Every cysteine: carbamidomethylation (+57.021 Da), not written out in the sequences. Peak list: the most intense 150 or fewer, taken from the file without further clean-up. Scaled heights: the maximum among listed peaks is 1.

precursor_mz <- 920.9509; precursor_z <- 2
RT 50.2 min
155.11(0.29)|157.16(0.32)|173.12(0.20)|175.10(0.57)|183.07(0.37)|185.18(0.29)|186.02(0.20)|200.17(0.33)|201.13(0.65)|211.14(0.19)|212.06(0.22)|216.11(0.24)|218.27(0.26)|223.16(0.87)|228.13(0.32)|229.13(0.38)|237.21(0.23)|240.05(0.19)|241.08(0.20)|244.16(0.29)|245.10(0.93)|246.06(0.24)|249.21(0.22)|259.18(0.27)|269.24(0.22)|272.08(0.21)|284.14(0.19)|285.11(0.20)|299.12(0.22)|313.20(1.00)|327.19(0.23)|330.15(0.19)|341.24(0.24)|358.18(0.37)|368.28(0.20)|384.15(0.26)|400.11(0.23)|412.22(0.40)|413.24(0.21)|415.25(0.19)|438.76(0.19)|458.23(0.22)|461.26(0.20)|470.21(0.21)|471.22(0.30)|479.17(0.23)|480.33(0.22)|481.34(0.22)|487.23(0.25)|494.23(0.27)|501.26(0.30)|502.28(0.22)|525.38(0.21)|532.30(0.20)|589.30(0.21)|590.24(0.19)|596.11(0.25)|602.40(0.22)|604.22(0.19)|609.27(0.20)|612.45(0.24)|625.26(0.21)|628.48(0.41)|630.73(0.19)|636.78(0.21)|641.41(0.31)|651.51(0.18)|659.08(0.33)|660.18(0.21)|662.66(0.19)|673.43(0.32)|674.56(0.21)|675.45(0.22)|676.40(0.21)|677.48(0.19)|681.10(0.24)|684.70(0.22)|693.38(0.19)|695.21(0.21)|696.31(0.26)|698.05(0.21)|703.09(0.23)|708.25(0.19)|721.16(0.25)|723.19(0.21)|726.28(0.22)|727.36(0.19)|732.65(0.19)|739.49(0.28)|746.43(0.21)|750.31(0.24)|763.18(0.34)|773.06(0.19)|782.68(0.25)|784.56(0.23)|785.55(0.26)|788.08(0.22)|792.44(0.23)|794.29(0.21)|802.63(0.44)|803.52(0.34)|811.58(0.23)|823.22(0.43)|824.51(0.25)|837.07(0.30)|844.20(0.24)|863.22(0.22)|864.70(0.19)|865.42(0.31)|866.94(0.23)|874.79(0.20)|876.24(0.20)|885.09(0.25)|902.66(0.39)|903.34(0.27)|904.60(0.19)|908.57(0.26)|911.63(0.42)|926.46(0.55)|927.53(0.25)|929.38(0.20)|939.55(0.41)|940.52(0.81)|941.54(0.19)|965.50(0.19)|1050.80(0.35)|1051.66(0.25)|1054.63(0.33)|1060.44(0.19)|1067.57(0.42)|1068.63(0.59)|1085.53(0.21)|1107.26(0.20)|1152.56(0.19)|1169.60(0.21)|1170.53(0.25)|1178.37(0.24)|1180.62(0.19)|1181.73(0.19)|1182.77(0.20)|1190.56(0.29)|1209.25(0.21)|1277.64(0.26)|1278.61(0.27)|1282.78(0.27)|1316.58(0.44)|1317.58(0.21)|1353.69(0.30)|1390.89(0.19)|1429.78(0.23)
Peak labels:
- y2, 218.27
- y4, 494.23
- y5, 609.27
- y6, 696.31
- y8, 926.46
- y9, 1054.63
- y10, 1169.60
- y11, 1316.58
- y11(2+), 659.08
- y12, 1429.78
- b2, 185.18
- b3, 313.20
- b4, 412.22
- b5, 525.38
- y2-H2O, 200.17
- y3-NH3, 330.15
- y7-NH3, 794.29
- a2, 157.16
- a3, 285.11
- prec-H2O(2+), 911.63
- y8 isotope, 927.53
- y11 isotope, 1317.58
Top candidate: LAQVIFDKN[Deamidated]DSDFEAK - 0.95
Modified residues: deamidation on N9 | Formula: C82H125N19O29 | Precursor error: -1.0 ppm | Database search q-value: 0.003 | Source protein: Ubiquitin-associated protein 2 (Ubap2, Q91VX2) | Organism: Mus musculus | Order not shown by the fragments: L1-A2, N9-D10, F13-E14, A15-K16

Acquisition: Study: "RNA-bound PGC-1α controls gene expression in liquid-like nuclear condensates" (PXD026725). The sample is from Mus musculus. The enzyme used for digestion was trypsin. Expect fragment mass errors of up to 0.5 m/z.